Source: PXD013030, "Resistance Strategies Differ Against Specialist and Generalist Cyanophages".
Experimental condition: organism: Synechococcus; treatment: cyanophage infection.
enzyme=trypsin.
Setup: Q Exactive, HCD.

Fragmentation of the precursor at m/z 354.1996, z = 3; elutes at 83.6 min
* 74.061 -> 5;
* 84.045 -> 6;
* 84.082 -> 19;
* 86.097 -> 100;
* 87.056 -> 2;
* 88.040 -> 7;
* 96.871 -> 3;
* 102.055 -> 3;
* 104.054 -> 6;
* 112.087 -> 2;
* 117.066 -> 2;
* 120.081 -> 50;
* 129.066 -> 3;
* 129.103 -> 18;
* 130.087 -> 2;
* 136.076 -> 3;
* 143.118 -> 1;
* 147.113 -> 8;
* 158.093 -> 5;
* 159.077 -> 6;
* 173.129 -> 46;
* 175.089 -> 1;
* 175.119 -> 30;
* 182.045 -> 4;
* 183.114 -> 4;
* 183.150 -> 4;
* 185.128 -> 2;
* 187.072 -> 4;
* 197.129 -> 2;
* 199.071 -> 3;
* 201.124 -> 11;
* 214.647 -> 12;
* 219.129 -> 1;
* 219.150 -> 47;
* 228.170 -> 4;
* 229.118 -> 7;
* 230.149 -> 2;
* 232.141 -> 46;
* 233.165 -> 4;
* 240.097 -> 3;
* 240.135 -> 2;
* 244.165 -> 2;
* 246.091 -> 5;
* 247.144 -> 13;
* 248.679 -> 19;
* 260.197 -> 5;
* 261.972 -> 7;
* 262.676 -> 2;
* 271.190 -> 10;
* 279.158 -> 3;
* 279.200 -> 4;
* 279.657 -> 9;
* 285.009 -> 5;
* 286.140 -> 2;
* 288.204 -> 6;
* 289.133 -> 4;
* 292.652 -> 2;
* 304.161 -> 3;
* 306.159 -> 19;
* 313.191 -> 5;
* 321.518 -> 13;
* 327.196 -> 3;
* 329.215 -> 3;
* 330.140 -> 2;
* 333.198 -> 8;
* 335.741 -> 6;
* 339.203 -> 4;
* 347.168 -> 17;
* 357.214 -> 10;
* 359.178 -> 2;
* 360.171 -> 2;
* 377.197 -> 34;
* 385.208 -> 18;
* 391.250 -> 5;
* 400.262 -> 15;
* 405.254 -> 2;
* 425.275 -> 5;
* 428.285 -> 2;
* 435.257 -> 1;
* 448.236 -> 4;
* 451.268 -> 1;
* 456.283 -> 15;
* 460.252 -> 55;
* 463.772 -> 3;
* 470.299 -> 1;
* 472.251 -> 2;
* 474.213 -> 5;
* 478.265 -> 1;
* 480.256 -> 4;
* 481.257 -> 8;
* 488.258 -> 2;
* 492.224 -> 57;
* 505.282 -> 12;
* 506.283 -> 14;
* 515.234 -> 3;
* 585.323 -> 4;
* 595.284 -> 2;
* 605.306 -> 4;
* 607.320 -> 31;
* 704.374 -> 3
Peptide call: VKEVLDAMR
Estimated confidence: 0.99
Could also be: -
Mods: none | Calculated monoisotopic mass: 1059.5747 Da | Intensity explained: 35% | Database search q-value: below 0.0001 | Neutral mass: 1059.577 Da
Ions assigned: 84.05 imm E-H2O | 84.08 imm K-NH3 | 86.10 imm L/I | 88.04 imm D | 102.06 imm E | 104.05 imm M | 112.09 imm R-NH3 | 158.09 y1-NH3+ | 175.12 y1+ | 228.17 b2+ | 289.13 y2-NH3+ | 306.16 y2+ | 329.22 a3+ | 339.20 b3-H2O+ | 357.21 b3+ | 360.17 y3-NH3+ | 377.20 y3+ | 428.29 a4+ | 456.28 b4+ | 470.30 KEVL internal | 472.25 y8-H2O++ | 474.21 y4-H2O+ | 481.26 y8++ | 492.22 y4+ | 605.31 y5+ | 704.37 y6+